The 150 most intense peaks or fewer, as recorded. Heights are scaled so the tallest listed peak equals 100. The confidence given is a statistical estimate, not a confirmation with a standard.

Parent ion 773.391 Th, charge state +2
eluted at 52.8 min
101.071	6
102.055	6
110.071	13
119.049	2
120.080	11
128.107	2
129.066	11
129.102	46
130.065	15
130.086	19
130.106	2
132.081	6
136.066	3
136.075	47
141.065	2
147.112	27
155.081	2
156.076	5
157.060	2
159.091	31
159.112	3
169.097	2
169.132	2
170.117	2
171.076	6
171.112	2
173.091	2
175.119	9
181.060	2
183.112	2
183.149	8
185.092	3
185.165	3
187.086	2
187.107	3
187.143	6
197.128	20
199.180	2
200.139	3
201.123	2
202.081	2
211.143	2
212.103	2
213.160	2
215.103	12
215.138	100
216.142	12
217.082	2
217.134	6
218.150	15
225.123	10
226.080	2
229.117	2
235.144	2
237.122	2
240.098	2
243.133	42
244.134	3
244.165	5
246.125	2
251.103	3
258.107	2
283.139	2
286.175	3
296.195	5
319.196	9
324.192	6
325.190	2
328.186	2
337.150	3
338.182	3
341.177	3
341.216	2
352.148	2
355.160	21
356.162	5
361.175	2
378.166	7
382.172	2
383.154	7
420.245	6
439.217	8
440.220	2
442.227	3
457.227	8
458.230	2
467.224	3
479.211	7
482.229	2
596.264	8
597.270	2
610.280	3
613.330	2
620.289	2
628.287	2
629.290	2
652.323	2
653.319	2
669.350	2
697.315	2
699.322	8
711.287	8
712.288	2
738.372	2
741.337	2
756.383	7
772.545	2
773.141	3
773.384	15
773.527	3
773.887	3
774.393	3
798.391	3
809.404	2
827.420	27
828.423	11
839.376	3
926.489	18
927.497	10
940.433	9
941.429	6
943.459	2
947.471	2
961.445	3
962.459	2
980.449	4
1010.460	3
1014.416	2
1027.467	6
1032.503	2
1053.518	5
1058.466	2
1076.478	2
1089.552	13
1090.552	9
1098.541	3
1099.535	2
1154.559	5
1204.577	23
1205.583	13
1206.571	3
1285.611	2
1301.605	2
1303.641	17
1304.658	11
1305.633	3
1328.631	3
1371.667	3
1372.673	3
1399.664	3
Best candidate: none found
Measured neutral mass: 1544.767 Da

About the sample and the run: Proteolytic enzyme: trypsin. Mass spectrometer: Q Exactive. Fragmentation method: HCD.